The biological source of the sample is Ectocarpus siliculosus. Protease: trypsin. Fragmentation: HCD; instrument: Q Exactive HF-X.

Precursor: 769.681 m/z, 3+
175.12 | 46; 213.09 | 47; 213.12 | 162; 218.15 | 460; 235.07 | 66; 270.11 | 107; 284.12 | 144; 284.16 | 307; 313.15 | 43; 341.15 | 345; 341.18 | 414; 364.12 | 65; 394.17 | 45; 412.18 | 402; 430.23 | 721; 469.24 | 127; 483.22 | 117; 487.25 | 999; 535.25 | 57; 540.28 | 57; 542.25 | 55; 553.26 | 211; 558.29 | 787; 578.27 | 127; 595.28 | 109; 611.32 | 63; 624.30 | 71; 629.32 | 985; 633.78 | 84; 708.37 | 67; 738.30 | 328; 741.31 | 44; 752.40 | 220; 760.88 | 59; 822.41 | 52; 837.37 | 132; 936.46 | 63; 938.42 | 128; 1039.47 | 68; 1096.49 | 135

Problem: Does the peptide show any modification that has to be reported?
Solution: Yes, the peptide is modified: oxidation on M10, carbamidomethylation on C16 and carbamidomethylation on C19.

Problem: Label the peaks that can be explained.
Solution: 175.12: y1 | 578.27: y5 | 738.30: y6 | 837.37: y7 | 938.42: y8 | 1039.47: y9 | 1096.49: y10 | 595.28: b6 | 708.37: b7 | 822.41: b8 | 936.46: b9 | 542.25: b10 2+ | 341.15: b4-H2O

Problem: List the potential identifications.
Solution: ASAEHVINNM[Oxidation]QGTTVC[Carbamidomethyl]GSC[Carbamidomethyl]VR
Certainty: 99%

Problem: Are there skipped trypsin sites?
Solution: No missed sites.